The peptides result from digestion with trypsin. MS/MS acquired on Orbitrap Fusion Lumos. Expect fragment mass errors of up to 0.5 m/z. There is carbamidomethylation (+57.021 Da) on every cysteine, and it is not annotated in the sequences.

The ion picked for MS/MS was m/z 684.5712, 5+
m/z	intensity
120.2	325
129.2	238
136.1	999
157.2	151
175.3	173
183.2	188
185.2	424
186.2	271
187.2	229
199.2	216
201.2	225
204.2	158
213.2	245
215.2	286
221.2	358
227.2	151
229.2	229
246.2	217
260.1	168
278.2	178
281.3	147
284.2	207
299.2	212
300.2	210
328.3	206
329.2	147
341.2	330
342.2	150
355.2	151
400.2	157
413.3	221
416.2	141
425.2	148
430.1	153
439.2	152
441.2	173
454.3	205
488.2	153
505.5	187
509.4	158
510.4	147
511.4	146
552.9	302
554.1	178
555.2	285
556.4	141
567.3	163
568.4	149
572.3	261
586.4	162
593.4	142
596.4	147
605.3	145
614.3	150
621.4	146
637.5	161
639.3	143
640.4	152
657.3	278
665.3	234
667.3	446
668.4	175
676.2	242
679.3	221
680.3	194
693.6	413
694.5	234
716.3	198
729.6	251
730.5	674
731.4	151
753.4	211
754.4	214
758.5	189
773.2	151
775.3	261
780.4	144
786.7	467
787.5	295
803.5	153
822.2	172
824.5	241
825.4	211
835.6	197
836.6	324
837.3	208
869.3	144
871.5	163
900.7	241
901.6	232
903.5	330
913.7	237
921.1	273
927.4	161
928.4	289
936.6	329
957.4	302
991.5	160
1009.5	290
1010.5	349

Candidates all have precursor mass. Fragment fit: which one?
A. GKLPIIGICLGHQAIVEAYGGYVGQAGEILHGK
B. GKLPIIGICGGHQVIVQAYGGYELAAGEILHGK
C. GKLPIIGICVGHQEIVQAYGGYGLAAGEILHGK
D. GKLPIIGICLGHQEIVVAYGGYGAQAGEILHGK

Final answer: A, GKLPIIGICLGHQAIVEAYGGYVGQAGEILHGK. Totals of matched b and y ions: 25 for A, 20 for B, 19 for C and 17 for D.

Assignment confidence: confident, 99%
Peak labels:
  136.1 Y immonium
  204.2 y2
  299.2 b3
  341.2 y3
  454.3 y4
  509.4 b5
  567.3 y5
  693.6 y14^2+
  753.4 y7
  786.7 b15^2+
  824.5 y8
  900.7 b17^2+
  1009.5 y10